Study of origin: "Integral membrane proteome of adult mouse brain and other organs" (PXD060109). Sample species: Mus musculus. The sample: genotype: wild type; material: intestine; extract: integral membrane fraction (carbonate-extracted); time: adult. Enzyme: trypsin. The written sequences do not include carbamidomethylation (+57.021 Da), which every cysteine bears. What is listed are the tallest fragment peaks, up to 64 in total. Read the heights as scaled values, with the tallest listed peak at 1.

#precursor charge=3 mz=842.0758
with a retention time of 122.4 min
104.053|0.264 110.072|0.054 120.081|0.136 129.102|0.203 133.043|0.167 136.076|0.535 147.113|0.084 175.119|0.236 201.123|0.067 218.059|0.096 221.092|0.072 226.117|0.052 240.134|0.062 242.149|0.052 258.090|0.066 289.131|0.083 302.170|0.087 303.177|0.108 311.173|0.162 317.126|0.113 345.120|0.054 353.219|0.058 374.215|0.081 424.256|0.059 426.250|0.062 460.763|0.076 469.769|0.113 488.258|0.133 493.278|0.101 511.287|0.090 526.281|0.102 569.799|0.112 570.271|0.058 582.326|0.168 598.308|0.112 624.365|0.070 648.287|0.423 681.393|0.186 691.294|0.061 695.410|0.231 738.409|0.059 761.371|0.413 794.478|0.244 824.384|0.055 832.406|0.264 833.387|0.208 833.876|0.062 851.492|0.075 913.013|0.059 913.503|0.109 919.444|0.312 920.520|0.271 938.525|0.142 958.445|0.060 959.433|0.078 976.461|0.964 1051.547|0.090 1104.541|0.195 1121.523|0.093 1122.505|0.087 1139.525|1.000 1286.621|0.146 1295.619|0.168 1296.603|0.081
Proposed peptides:
1. IPAAASLAVGSMCGVYGSALCNAQR (0.99)
Mods: only the fixed ones; Calculated monoisotopic mass: 2523.2032 Da; Mass error: +0.9 ppm; Matched intensity: 73%; Cleavages seen: 20 of 24; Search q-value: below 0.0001; Source protein: NPC1-like intracellular cholesterol transporter 1 (Npc1l1, Q6T3U4); Protein's organism: Mus musculus
Peak identities:
104.053|0.264 [imm. M] 110.072|0.054 [?] 120.081|0.136 [?] 129.102|0.203 [?] 133.043|0.167 [imm. C(cam)] 136.076|0.535 [imm. Y] 147.113|0.084 [?] 175.119|0.236 [y(1)] 201.123|0.067 [SL internal] 218.059|0.096 [CG internal] 221.092|0.072 [YG internal] 226.117|0.052 [?] 240.134|0.062 [PAA internal] 242.149|0.052 [?] 258.090|0.066 [?] 289.131|0.083 [?] 302.170|0.087 [?] 303.177|0.108 [y(2)] 311.173|0.162 [PAAA internal] 317.126|0.113 [CGV internal] 345.120|0.054 [?] 353.219|0.058 [b(4)] 374.215|0.081 [y(3)] 424.256|0.059 [b(5)] 426.250|0.062 [?] 460.763|0.076 [?] 469.769|0.113 [?] 488.258|0.133 [y(4)] 493.278|0.101 [b(6)-H2O] 511.287|0.090 [b(6)] 526.281|0.102 [?] 569.799|0.112 [?] 570.271|0.058 [y(10)++] 582.326|0.168 [?] 598.308|0.112 [?] 624.365|0.070 [b(7)] 648.287|0.423 [y(5)] 681.393|0.186 [?] 691.294|0.061 [?] 695.410|0.231 [b(8)] 738.409|0.059 [?] 761.371|0.413 [y(6)] 794.478|0.244 [b(9)] 824.384|0.055 [?] 832.406|0.264 [y(7)] 833.387|0.208 [?] 833.876|0.062 [?] 851.492|0.075 [b(10)] 913.013|0.059 [?] 913.503|0.109 [?] 919.444|0.312 [y(8)] 920.520|0.271 [b(11)-H2O] 938.525|0.142 [b(11)] 958.445|0.060 [y(9)-H2O] 959.433|0.078 [y(9)-NH3] 976.461|0.964 [y(9)] 1051.547|0.090 [?] 1104.541|0.195 [?] 1121.523|0.093 [y(10)-H2O] 1122.505|0.087 [y(10)-NH3] 1139.525|1.000 [y(10)] 1286.621|0.146 [b(14)] 1295.619|0.168 [y(12)] 1296.603|0.081 [?]